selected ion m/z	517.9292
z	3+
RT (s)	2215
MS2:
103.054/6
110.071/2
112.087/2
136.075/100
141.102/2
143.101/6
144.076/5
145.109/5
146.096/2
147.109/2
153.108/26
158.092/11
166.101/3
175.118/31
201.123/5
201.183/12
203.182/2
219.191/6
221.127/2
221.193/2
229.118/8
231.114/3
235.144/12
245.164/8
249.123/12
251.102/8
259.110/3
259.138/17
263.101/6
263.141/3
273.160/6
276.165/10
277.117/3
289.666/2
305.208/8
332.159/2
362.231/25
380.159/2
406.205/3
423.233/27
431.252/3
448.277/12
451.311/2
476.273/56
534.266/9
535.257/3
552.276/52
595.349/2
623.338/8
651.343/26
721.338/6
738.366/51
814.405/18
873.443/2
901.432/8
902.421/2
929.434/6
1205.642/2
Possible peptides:
1. [+304.2054]-GNFN[+0.9840]YVEFTR: 99%
PTMs: an iTRAQ 8-plex tag on the N-terminus and deamidation on N4 | Molecular formula: C64[13C]7H102N17[15N]O21 | Monoisotopic mass: 1550.7672 Da | Intensity explained: 79% | Bond coverage: 9 of 9 | Neutral mass: 1550.766 Da | Residues the ladder does not order: none
Fragment matches: y1 at 175.118; y2 at 276.165; y3 at 423.233; y4 at 552.276; y5 at 651.343; y6 at 814.405; y7 at 929.434; b1 at 362.231; b2 at 476.273; b3 at 623.338; b4 at 738.366; b5 at 901.432; y1-NH3 at 158.092; y2-NH3 at 259.138; y3-NH3 at 406.205; y4-H2O at 534.266; y4-NH3 at 535.257; b4-NH3 at 721.338; a2 at 448.277; a3 at 595.349; internal VE-CO at 201.123; internal FT-CO at 221.127; internal VE at 229.118; internal FT-H2O at 231.114; internal FT at 249.123; internal FN[+0.9840] at 263.101; internal EF at 277.117; imm. R-NH3 at 112.087; imm. Y at 136.075; intact tag at 305.208

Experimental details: Proteins were cut into peptides with trypsin. MS/MS acquired on Q Exactive.